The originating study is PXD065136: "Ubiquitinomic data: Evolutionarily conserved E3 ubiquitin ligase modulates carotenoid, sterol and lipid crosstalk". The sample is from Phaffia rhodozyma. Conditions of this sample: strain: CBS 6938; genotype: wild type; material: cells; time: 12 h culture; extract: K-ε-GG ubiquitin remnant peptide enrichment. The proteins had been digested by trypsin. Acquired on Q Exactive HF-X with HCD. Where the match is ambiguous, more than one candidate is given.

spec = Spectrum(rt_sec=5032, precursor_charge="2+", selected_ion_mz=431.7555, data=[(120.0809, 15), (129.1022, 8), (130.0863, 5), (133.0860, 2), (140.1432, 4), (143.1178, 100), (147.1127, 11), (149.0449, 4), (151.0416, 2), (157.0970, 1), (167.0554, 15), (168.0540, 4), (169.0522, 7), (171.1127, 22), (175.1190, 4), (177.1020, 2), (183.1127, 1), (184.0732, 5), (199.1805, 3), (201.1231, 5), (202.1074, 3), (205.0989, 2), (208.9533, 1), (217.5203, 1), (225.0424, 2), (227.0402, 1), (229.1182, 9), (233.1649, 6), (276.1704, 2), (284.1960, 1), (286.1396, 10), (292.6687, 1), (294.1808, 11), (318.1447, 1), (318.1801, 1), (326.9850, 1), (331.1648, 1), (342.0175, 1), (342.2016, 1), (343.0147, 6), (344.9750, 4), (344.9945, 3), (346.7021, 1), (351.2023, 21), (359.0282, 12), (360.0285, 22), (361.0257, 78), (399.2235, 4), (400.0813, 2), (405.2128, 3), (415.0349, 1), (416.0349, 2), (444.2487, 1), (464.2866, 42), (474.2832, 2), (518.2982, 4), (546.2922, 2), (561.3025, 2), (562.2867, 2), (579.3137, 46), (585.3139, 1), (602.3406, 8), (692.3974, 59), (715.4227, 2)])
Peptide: GLIDLGFK
Probability: 99%
Chemical formula: C41H67N9O11; Error: +0.5 ppm; Backbone bonds with an ion: 6 of 7; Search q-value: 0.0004; Measured neutral mass: 861.496 Da; Residues whose order the peaks leave open: G1-L2
Marked peaks: 147.1127: y1 | 294.1808: y2 | 351.2023: y3 | 464.2866: y4 | 579.3137: y5 | 692.3974: y6 | 346.7021: y6(2+) | 171.1127: b2 | 284.1960: b3 | 399.2235: b4 | 129.1022: y1-18 | 130.0863: y1-17 | 276.1704: y2-18 | 561.3025: y5-18 | 562.2867: y5-17 | 143.1178: a2 | 177.1020: int. GF-28 | 201.1231: int. ID-28 | 205.0989: int. GF | 229.1182: int. ID | 286.1396: int. DLG | 318.1801: int. LGF | 342.2016: int. LID | 120.0809: imm F